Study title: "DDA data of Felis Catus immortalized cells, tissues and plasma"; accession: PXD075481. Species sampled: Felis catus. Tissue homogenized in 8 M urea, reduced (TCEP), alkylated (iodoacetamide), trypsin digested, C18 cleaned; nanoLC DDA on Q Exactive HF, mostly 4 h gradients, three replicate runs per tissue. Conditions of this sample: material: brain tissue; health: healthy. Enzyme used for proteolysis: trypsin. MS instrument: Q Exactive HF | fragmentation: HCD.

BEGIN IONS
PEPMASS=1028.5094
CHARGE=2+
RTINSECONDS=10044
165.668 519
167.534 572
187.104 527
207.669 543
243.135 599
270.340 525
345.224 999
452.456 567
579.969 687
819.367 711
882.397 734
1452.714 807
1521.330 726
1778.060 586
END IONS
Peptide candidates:
  ELFTLENTLLGYMADGLR 0.60
Matched peaks: 345.224: y3, 1452.714: y13, 882.397: y8, 243.135: b2